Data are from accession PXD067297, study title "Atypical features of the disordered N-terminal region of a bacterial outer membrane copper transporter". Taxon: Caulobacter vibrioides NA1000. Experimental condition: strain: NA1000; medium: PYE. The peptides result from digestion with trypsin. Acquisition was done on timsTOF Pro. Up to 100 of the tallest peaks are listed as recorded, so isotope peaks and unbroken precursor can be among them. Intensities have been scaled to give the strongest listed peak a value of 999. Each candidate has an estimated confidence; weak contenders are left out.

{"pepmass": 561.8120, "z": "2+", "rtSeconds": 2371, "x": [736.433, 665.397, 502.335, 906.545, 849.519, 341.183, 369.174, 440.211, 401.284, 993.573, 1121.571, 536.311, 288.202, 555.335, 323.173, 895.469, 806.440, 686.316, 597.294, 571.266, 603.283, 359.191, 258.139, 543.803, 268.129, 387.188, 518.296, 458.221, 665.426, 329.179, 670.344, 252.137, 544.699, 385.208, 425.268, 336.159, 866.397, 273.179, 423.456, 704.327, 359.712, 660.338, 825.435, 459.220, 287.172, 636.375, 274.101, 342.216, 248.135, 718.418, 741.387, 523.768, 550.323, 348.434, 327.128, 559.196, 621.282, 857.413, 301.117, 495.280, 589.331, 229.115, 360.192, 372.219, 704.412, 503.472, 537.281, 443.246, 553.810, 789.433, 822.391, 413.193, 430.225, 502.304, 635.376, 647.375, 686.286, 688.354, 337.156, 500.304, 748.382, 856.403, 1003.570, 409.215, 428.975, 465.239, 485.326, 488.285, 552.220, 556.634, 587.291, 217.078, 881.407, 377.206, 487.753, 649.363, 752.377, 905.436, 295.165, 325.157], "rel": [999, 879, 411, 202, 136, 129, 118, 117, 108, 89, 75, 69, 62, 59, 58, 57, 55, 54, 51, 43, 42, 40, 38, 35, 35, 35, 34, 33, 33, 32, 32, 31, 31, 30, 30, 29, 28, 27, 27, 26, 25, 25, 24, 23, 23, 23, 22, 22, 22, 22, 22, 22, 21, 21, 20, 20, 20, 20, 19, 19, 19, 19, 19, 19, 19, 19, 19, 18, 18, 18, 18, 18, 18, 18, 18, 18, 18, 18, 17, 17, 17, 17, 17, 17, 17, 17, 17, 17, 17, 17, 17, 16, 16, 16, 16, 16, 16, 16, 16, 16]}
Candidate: ESGLAYTLLR
Assignment confidence: very strong, 99%
PTMs: none
Molecular formula: C50H83N13O16
Monoisotopic mass: 1121.6081 Da
Intensity explained: 64%
Bond coverage: 8 of 9
Observed mass: 1121.609 Da
Order not shown by the fragments: L9-R10
Ion assignments:
288.20	y2
401.28	y3
502.34	y4
665.40	y5
736.43	y6
849.52	y7
425.27	y7^2+
906.55	y8
993.57	y9
217.08	b2
274.10	b3
387.19	b4
458.22	b5
621.28	b6
647.38	y5-H2O
718.42	y6-H2O
359.71	y6-H2O^2+
488.29	y9-H2O^2+
369.17	b4-H2O
440.21	b5-H2O
603.28	b6-H2O
704.33	b7-H2O
359.19	a4
430.23	a5
329.18	internal SGLA
360.19	a4 13C